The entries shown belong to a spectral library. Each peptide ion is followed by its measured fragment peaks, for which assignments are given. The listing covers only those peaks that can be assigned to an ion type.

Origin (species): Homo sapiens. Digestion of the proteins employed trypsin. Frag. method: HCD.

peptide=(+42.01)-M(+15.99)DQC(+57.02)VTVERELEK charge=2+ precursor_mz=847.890
129.1030   33 y1-H2O+
130.0867   15 y1-NH3+
147.1135   41 y1+
190.0537   100 b1+
241.0836   6 b2-CH4SO+
244.0921   13 internal DQ
258.1458   12 y2-H2O+
276.1567   10 y2+
593.1720   23 b4+
674.3826   11 y5+
803.4235   13 y6+
815.8893   73 prec-CH4SO++
902.4948   12 y7+
986.5330   8 y8-NH3+
1003.5319   57 y8+
1102.6111   14 y9+
1262.6344   26 y10+
1548.6874   14 b12+
Estimated probability: 0.99

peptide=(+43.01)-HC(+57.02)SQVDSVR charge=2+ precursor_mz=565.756
110.0719   93 imm H
133.0436   4 imm C(cam)
153.0775   42 a1+
157.1085   3 y1-H2O+
158.0928   7 y1-NH3+
175.0713   4 internal DS-CO
175.1194   37 y1+
181.0726   43 b1+
187.1086   4 internal SV
203.0669   7 internal DS
256.1774   17 y2-H2O+
274.1880   6 y2+
313.1095   4 a2+
341.1027   13 b2+
361.2199   68 y3+
410.1254   6 b3-H2O+
428.1349   10 b3+
459.2254   3 y4-NH3+
476.2476   47 y4+
539.1674   20 b4-NH3+
557.2386   3 prec-NH3++
575.3159   46 y5+
638.2350   6 b5-NH3+
685.3641   5 y6-H2O+
686.3484   15 y6-NH3+
703.3751   44 y6+
753.2622   7 b6-NH3+
790.4077   82 y7+
932.4313   5 y8-H2O+
933.4163   8 y8-NH3+
950.4382   100 y8+
Estimated probability: 0.99